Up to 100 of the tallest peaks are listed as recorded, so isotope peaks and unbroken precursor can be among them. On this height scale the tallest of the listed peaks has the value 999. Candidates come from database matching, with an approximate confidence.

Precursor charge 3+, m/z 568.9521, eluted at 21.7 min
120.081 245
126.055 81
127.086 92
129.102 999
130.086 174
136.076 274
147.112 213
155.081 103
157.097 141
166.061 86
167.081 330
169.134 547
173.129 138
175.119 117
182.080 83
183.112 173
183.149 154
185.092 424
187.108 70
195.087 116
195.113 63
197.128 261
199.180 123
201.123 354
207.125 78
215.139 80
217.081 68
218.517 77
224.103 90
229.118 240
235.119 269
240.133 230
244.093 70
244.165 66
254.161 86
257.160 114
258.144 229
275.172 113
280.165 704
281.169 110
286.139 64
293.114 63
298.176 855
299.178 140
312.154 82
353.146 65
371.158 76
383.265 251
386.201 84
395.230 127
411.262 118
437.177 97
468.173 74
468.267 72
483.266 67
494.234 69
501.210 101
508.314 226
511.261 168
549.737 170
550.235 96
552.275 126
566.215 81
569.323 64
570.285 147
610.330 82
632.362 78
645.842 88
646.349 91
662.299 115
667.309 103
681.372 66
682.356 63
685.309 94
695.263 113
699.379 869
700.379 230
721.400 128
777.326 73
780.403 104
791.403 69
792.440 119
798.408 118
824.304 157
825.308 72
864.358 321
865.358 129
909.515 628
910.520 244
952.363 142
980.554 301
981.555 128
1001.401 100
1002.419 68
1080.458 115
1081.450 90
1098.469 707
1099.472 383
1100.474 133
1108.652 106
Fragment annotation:
m/z 129.10: y1-H2O+
m/z 130.09: y1-NH3+
m/z 147.11: y1+
m/z 169.13: a2+
m/z 197.13: b2+
m/z 257.16: y2-H2O+
m/z 258.14: y2-NH3+
m/z 275.17: y2+
m/z 386.20: y3-H2O+
m/z 501.21: y8++
m/z 549.74: y9++
m/z 550.24: y9++ iso1
m/z 662.30: y5+
m/z 777.33: y6+
m/z 864.36: y7+
m/z 865.36: y7+ iso1
m/z 1080.46: y9-H2O+
m/z 1098.47: y9+
m/z 1099.47: y9+ iso1
m/z 1100.47: y9+ iso2
Rank 1: VPPSLIPHSDEEEQK
How sure: confident
PTMs: none; Formula: C74H117N19O27; Matched intensity: 28%; Cleavages seen: 8 of 14; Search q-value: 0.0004; Cleavage: one end was not made by the enzyme; Stretches of unproven order: V1-P2, P3-I6

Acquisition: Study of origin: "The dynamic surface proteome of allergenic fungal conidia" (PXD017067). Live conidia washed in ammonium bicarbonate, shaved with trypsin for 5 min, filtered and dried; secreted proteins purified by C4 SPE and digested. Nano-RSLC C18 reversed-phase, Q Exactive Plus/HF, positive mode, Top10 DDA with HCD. Sample details: organism: Alternaria alternata; material: resting conidia. Proteolysis was carried out with trypsin.